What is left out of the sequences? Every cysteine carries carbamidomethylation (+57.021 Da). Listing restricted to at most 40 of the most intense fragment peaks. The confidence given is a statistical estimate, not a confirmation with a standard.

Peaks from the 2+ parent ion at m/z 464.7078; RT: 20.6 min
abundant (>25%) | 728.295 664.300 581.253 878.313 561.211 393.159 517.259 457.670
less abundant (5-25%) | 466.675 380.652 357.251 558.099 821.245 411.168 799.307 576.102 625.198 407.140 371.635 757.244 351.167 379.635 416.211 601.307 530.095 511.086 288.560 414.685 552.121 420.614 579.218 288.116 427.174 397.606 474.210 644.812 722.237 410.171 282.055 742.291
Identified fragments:
y3 +M(ox)GK	351.167
y5 +TE	581.253
y6 +M(ox)	728.295
y4-CH4SO	416.211
y5-CH4SO	517.259
y6-CH4SO	664.300
Top hit: TVM(ox)TEM(ox)GK
Probability correct: 0.90
Modified residues: oxidation on M3 and oxidation on M6
Formula: C36H65N9O15S2
Calculated monoisotopic mass: 927.4042 Da
Explained intensity: 35%
Cleavages seen: 3 of 7
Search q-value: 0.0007
Organism: Caulobacter vibrioides
Neutral mass: 927.401 Da

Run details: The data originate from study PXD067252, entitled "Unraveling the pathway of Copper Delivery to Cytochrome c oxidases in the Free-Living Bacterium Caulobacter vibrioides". The sample comes from Caulobacter vibrioides NA1000. Sample details: strain: NA1000; material: whole cells. enzyme=trypsin. The mass spectrometer used for acquisition was timsTOF Pro.